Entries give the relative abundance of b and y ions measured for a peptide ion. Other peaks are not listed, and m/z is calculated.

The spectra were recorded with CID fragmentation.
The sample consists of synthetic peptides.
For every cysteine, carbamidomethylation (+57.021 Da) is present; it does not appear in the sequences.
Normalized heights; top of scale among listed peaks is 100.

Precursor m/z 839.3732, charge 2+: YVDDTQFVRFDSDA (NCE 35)
263.139[5] b2
292.114[3] y3
378.166[3] b3
407.141[3] y4
493.193[7] b4
554.209[14] y5
562.772[1] b9^2
594.241[7] b5
636.306[1] b10^2
693.820[14] b11^2
708.307[5] y12^2
710.310[100] y6
722.299[13] b6
737.336[23] b12^2
794.849[38] b13^2
809.379[26] y7
869.368[12] b7
956.447[30] y8
968.436[45] b8
1084.506[15] y9
1124.537[40] b9
1185.553[11] y10
1271.605[14] b10
1300.580[6] y11
1386.632[16] b11
1415.607[22] y12
1473.664[2] b12

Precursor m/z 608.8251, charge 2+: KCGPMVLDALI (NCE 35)
245.186[7] y2
316.223[2] y3
346.154[2] b3
431.250[4] y4
443.207[2] b4
451.217[3] b8^2
486.736[36] b9^2
543.278[100] b10^2
544.334[14] y5
574.248[7] b5
643.403[2] y6
673.316[26] b6
774.443[2] y7
786.400[18] b7
901.427[7] b8
928.517[2] y9
972.464[36] b9
1085.548[14] b10

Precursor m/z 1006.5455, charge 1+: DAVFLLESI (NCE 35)
433.208[4] b4
546.292[20] b5
574.345[4] y5
659.376[45] b6
721.413[11] y6
788.419[86] b7
820.482[2] y7
875.451[100] b8

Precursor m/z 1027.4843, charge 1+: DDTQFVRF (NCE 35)
607.236[3] b5
696.383[1] y5
706.304[1] b6
797.430[100] y6
862.405[5] b7
912.457[33] y7

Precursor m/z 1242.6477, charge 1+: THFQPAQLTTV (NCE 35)
386.182[4] b3
514.241[23] b4
561.324[2] y5
682.331[14] b6
729.414[68] y7
810.389[45] b7
857.473[13] y8
923.473[100] b8
1004.541[13] y9
1024.521[59] b9
1125.569[52] b10
1141.600[6] y10

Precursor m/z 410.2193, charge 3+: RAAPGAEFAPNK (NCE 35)
147.113[2] y1
227.132[3] b5^2
228.146[2] b2
261.156[2] y2
262.651[61] b6^2
288.661[55] y5^2
299.183[13] b3
327.172[62] b7^2
353.182[25] y6^2
358.208[76] y3
388.701[10] y7^2
396.235[3] b4
400.706[54] b8^2
429.246[56] y4
436.225[76] b9^2
453.257[49] b5
465.738[2] y9^2
484.751[2] b10^2
501.256[3] y10^2
524.294[56] b6
541.773[5] b11^2
576.314[100] y5
653.337[55] b7
705.357[15] y6
800.405[3] b8

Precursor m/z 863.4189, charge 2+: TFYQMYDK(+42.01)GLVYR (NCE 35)
249.123[2] b2
338.182[47] y2
412.187[7] b3
437.251[58] y3
540.245[10] b4
550.335[21] y4
593.800[1] y9^2
607.356[75] y5
657.829[9] y10^2
671.286[22] b5
739.361[92] y11^2
777.462[35] y6
812.895[2] y12^2
834.349[17] b6
892.489[55] y7
949.376[15] b7
1055.552[100] y8
1119.482[32] b8
1176.503[13] b9
1186.593[74] y9
1289.587[45] b10
1314.651[26] y10
1388.656[50] b11
1477.714[12] y11
1551.719[13] b12

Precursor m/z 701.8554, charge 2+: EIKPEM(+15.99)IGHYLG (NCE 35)
243.134[2] b2
330.179[1] y6^2
352.187[5] y3
371.229[5] b3
403.697[2] y7^2
429.225[1] b7^2
457.736[6] b8^2
468.282[3] b4
489.246[7] y4
516.745[8] y9^2
526.266[20] b9^2
546.267[15] y5
580.792[55] y10^2
597.324[4] b5
607.797[99] b10^2
637.334[50] y11^2
659.351[12] y6
664.339[68] b11^2
744.360[2] b6
806.387[7] y7
857.444[7] b7
914.465[3] b8
935.429[3] y8
1032.482[100] y9
1051.524[9] b9
1160.577[7] y10
1214.587[2] b10

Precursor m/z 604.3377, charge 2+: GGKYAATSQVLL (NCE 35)
243.145[9] b3
245.186[24] y2
325.169[3] b7^2
344.254[12] y3
368.685[25] b8^2
406.208[5] b4
432.714[4] b9^2
472.313[8] y4
477.246[40] b5
482.248[19] b10^2
538.790[100] b11^2
547.316[44] y10^2
548.283[77] b6
559.345[37] y5
575.827[76] y11^2
649.330[24] b7
660.393[36] y6
731.430[48] y7
736.362[8] b8
802.467[8] y8
864.421[25] b9
963.489[65] b10
965.530[20] y9
1076.573[12] b11
1093.625[7] y10

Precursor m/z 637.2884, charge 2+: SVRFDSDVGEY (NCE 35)
182.081[3] y1
187.108[1] b2
311.124[2] y2
343.209[3] b3
368.145[6] y3
453.719[2] b8^2
467.214[3] y4
482.230[3] b9^2
490.277[8] b4
544.238[2] y9^2
546.751[100] b10^2
582.241[2] y5
593.772[1] y10^2
605.304[8] b5
669.273[2] y6
692.336[2] b6
807.363[5] b7
906.432[26] b8
931.368[2] y8
963.453[7] b9
1087.469[1] y9
1092.496[20] b10

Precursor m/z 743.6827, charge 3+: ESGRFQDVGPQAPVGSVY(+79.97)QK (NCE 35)
215.606[2] b4^2
259.604[1] y3^2
309.138[2] y4^2
410.683[2] b7^2
430.204[2] b4
430.699[1] y7^2
460.217[3] b8^2
479.226[38] y8^2
488.728[3] b9^2
514.744[17] y9^2
518.201[18] y3
537.254[2] b10^2
577.273[1] b5
601.283[13] b11^2
617.269[6] y4
627.300[70] y11^2
636.802[95] b12^2
655.811[28] y12^2
685.328[15] b13^2
704.302[14] y5
705.331[14] b6
734.863[71] b14^2
761.323[26] y6
762.858[9] y14^2
806.889[3] b16^2
820.358[6] b7
826.888[3] y15^2
856.424[9] b17^2
860.391[5] y7
900.422[7] y16^2
919.427[27] b8
957.444[100] y8
976.448[20] b9
978.472[2] y17^2
1028.481[16] y9
1041.968[4] b19^2
1050.499[4] y19^2
1156.540[2] y10
1201.560[6] b11
1253.593[2] y11
1272.597[17] b12
1310.614[6] y12